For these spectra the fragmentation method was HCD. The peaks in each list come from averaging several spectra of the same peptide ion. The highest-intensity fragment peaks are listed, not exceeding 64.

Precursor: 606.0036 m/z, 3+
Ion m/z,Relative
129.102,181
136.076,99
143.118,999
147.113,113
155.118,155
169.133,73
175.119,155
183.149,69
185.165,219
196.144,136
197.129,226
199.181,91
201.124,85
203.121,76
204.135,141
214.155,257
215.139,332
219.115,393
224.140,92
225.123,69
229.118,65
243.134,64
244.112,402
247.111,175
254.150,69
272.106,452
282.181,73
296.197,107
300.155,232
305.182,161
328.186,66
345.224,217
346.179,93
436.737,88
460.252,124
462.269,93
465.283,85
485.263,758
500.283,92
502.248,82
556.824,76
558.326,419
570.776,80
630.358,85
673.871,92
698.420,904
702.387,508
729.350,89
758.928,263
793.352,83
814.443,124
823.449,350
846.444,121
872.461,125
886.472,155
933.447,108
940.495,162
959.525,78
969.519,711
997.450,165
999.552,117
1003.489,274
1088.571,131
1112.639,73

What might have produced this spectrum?
AVEIGSFLLGRDPK(+27.99)TGK - 0.95

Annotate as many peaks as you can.
ion	m/z
y1-H2O	129.102
a2	143.118
y1	147.113
y2	204.135
b3	300.155
y3	305.182
y9^2+	500.283
y10^2+	556.824
y5	558.326
y11^2+	630.358
y12^2+	673.871
y13^2+	702.387
y14^2+	758.928
y15-H2O^2+	814.443
y15^2+	823.449
y8	886.472
y9	999.552
y10	1112.639